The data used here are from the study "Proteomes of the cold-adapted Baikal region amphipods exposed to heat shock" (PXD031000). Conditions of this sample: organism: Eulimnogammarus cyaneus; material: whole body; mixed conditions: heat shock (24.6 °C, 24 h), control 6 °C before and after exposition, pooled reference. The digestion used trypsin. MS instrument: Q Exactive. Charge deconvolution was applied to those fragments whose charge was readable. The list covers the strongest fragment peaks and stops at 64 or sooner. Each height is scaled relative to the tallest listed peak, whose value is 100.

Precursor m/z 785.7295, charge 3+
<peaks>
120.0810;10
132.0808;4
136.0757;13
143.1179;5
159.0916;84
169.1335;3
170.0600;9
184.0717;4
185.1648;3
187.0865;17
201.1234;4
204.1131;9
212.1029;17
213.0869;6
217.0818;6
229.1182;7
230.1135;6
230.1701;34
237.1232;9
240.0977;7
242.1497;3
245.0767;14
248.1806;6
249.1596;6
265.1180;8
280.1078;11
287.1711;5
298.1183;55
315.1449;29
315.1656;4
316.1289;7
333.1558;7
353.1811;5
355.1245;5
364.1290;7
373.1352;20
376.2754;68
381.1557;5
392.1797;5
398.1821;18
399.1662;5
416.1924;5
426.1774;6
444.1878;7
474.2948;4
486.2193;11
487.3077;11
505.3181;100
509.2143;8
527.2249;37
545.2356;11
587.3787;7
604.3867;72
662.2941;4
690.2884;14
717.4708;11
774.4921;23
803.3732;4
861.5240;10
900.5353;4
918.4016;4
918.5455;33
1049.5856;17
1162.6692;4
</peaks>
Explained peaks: 376.2754 (y(1) +K(tmt)); 505.3181 (y(2) +E); 604.3867 (y(3) +V); 717.4708 (y(4) +L); 774.4921 (y(5) +G); 861.5240 (y(6) +S); 918.5455 (y(7) +G); 1049.5856 (y(8) +M); 1162.6692 (y(9) +L); 316.1289 (b(2) +(ac)-SW); 444.1878 (b(3) +Q); 545.2356 (b(4) +T); 487.3077 (y(2)-H2O); 900.5353 (y(7)-H2O); 298.1183 (b(2)-H2O); 426.1774 (b(3)-H2O); 527.2249 (b(4)-H2O); 690.2884 (b(5)-H2O); 803.3732 (b(6)-H2O); 918.4016 (b(7)-H2O); 416.1924 (a(3)); 201.1234 (internal ID-CO); 212.1029 (internal QT-H2O); 217.0818 (internal DE-CO); 229.1182 (internal ID); 230.1135 (internal QT); 237.1232 (internal TY-CO); 242.1497 (internal QL); 245.0767 (internal DE); 265.1180 (internal TY); 315.1449 (internal WQ); 315.1656 (internal GSGL); 355.1245 (internal DEQ-H2O); 373.1352 (internal DEQ); 392.1797 (internal YID); 486.2193 (internal IDEQ); 136.0757 (Y immonium); 159.0916 (W immonium); 230.1701 (cleaved tag)
Top hit: (ac)-SWQTYIDEQLMGSGLVEK(tmt)
Match probability: 0.99
Formula: C102[13C]4H164N23[15N]O34S
Precursor mass error: -0.0 ppm
Intensity explained: 82%
Precursor neutral mass: 2354.167 Da